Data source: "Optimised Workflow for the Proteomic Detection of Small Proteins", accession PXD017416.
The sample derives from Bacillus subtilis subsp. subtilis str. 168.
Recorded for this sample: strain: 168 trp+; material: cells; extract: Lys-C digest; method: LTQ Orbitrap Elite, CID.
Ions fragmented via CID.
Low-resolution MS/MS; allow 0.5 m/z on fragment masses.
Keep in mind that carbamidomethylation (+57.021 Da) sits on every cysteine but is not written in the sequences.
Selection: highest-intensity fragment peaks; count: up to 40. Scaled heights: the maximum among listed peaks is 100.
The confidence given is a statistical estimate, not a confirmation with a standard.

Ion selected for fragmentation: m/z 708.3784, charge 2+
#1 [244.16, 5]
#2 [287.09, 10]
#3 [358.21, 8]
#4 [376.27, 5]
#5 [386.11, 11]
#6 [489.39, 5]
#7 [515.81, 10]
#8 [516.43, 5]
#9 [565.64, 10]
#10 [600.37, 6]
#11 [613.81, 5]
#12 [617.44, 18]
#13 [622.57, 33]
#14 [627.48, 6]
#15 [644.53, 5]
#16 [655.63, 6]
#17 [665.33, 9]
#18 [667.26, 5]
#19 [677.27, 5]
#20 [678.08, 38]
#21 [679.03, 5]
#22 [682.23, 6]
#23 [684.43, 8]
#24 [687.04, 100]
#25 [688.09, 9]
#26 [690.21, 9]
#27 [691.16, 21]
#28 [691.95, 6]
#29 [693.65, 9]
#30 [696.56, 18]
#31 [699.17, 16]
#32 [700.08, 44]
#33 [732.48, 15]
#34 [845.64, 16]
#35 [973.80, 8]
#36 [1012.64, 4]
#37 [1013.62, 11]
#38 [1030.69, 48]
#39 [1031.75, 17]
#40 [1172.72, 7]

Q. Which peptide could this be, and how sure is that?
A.
1. [+43.0058]-ENVGQIDQITKK (85%)

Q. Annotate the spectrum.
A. 287.09 = b2, 358.21 = a3, 376.27 = y3, 386.11 = b3, 489.39 = y4, 515.81 = y9 2+, 565.64 = y10 2+, 600.37 = y5-NH3, 617.44 = y5, 622.57 = y11 2+, 667.26 = b6-NH3, 684.43 = b6, 732.48 = y6, 845.64 = y7, 973.80 = y8, 1013.62 = y9-NH3, 1030.69 = y9, 1031.75 = y9 isotope

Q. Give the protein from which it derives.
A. Putative sensory transducer protein YfmS (yfmS, O06477), residues 221 to 232.

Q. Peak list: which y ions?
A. y3, y4, y5, y6, y7, y8, y9, y10 and y11.

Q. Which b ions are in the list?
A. b2, b3 and b6.

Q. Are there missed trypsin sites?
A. Missed sites: 1, after K11.